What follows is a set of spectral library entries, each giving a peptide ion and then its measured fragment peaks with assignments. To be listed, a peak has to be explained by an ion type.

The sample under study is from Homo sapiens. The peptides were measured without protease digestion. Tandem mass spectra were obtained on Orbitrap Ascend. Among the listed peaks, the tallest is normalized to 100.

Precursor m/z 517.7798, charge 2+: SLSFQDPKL
120.081   11% [imm(F)]
132.102   5% [y1]
173.129   91% [a2]
183.113   6% [b2-H2O]
201.124   16% [b2]
260.197   5% [y2]
270.145   7% [b3-H2O]
357.250   44% [y3]
391.159   4% [int(FQD)]
452.237   5% [b8(2+)]
472.276   4% [y4]
478.191   4% [int(SFQD)]
583.311   3% [y5-NH3]
600.334   6% [y5]
660.298   4% [b6-H2O]
747.404   13% [y6]
834.432   100% [y7]
886.432   5% [b8-NH3]
Confidence: very strong, 99%

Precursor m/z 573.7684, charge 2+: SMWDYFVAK
120.081   16% [imm(F)]
129.102   4% [y1-H2O]
136.076   37% [imm(Y)]
159.092   20% [imm(W)]
191.085   22% [a2]
218.150   5% [y2]
219.080   5% [b2]
283.147   14% [int(YF-CO)]
302.114   3% [int(WD)]
311.139   5% [int(YF)]
426.164   3% [int(DYF)]
464.286   5% [y4]
464.732   4% [y7(2+)]
627.351   14% [y5]
742.376   32% [y6]
911.427   21% [y7-NH3]
928.456   100% [y7]
Confidence: very strong, 99%